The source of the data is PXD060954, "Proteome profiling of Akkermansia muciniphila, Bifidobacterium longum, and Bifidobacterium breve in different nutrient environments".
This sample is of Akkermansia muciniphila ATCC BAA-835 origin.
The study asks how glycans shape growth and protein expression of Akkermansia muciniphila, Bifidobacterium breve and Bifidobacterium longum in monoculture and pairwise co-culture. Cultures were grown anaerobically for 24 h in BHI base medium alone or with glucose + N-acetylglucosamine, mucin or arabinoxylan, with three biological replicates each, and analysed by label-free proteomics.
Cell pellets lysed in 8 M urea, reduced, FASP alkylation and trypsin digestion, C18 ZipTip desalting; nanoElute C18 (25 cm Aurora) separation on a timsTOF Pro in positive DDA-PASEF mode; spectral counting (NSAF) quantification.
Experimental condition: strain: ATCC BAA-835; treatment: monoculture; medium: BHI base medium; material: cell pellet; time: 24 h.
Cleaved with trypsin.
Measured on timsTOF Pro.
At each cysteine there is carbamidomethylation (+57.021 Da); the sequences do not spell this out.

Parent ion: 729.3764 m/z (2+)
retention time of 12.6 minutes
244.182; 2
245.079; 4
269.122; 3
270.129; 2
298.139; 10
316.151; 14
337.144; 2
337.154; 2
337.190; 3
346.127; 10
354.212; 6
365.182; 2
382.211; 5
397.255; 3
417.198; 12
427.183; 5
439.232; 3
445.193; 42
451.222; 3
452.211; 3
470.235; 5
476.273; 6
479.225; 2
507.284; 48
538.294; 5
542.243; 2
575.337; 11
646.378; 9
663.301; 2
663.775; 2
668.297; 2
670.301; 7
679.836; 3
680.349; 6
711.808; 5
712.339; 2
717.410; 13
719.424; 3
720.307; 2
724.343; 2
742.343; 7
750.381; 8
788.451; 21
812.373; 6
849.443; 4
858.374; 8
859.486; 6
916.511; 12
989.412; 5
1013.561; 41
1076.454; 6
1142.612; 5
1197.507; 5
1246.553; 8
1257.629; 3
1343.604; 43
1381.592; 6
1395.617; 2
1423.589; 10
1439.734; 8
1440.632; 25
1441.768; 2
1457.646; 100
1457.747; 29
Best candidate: VTDEPGAAAAVETVK [99%]
PTMs: none
Calculated mass: 1456.7409 Da
Backbone bonds with an ion: 11 of 14
Protein: Uncharacterized protein (Amuc_0793, B2UQ92)
Location: 47-61
Species: Akkermansia muciniphila
Observed mass: 1456.738 Da
Peak labels: 298.14 -> b3-H2O; 316.15 -> b3; 346.13 -> TDE internal; 417.20 -> a4; 427.18 -> b4-H2O; 439.23 -> PGAAAA internal; 445.19 -> b4; 476.27 -> y4; 507.28 -> y11^2; 542.24 -> b5; 575.34 -> y5; 646.38 -> y6; 670.30 -> b7; 679.84 -> y14^2; 717.41 -> y7; 788.45 -> y8; 812.37 -> b9; 859.49 -> y9; 916.51 -> y10; 1013.56 -> y11; 1142.61 -> y12; 1257.63 -> y13; 1457.75 -> precursor
Probably co-isolated: NPGLSMDCADHLK/2 at m/z 729.33, with 269.12 -> b3; 397.26 -> y3; 858.37 -> y7; 989.41 -> y8; 1076.45 -> y9; 1246.55 -> y11; 1343.60 -> y12